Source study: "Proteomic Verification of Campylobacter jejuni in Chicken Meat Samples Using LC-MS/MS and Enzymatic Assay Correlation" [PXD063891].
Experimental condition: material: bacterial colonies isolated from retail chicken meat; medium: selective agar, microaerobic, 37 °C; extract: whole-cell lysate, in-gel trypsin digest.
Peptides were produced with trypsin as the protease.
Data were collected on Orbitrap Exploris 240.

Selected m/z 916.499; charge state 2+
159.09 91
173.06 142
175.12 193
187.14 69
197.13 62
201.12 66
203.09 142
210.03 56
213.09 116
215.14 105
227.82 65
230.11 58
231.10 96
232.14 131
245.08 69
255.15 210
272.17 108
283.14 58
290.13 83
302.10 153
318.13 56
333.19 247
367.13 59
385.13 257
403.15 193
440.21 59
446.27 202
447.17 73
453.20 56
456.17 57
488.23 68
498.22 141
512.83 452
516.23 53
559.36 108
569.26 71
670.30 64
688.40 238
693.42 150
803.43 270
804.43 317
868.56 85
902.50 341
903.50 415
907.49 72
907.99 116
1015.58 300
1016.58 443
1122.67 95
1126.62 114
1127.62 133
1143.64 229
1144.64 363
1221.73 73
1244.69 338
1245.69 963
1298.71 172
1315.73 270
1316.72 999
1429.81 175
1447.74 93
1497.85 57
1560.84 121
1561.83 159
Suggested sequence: MWEFVDRVISLALPR
Match probability: 99%
Modifications: none
Molecular formula: C85H134N22O21S
Precursor neutral mass: 1830.983 Da
Residues whose order the peaks leave open: M1-W2, F4-D6, V8-A12
Assignments:
159.09 → immonium W
175.12 → y1
255.15 → y2-17
272.17 → y2
290.13 → a2
318.13 → b2
447.17 → b3
512.83 → y9(2+)
693.42 → y12(2+)
868.56 → y8
907.49 → precursor-18(2+)
907.99 → precursor-17(2+)
1122.67 → y10-17
1221.73 → y11-17
1447.74 → b12
1497.85 → y13-17
1560.84 → b13
1561.83 → b13 M+1
Probable second peptide in the scan: GDETLATQLVDEIITGR (2+), giving b2 173.06, y2 232.14, b3 302.10, y3 333.19, b4 403.15, y4 446.27, b5 516.23, y5 559.36, y6 688.40, y7 803.43, y8 902.50, y9 1015.58, y10 1143.64, y11 1244.69, y12 1315.73